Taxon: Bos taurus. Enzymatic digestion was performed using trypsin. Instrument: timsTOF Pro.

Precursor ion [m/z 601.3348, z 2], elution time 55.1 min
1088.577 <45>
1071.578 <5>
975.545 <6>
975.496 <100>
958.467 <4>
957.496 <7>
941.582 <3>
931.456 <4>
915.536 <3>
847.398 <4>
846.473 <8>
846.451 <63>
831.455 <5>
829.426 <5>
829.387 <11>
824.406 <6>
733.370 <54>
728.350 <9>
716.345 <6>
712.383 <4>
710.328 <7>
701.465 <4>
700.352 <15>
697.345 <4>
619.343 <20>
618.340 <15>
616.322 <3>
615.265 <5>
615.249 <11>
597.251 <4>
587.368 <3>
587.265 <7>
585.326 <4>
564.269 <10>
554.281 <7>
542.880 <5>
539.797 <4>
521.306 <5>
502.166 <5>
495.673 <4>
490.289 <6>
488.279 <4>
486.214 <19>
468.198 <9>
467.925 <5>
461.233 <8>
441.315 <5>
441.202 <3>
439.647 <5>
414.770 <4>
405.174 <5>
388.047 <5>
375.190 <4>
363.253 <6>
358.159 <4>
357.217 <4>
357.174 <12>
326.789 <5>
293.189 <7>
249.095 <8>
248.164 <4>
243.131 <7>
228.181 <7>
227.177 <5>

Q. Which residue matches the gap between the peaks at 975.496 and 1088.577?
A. With a residue mass of 113.084, leucine or isoleucine (L/I) matches the gap of 113.081.

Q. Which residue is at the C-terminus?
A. Lysine, K.

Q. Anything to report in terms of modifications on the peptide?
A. No modification to report.

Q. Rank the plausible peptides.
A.
- ILELDQELTK (prob. 0.99)

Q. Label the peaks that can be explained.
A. 975.496 = y(8), 846.451 = y(7), 733.370 = y(6), 1088.577 = y(9), 486.214 = int(ELDQ), 618.340 = y(5), 357.174 = int(LDQ), 957.496 = y(8)-H2O, 243.131 = int(LE), 490.289 = y(4), 824.406 = b(7)-NH3, 716.345 = y(6)-NH3, 227.177 = b(2), 829.426 = y(7)-NH3, 958.467 = y(8)-NH3, 712.383 = b(6), 358.159 = int(ELD), 248.164 = y(2)

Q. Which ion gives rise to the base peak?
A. It is y(8) at m/z 975.496: the last 8 residues (ELDQELTK), charge 1+.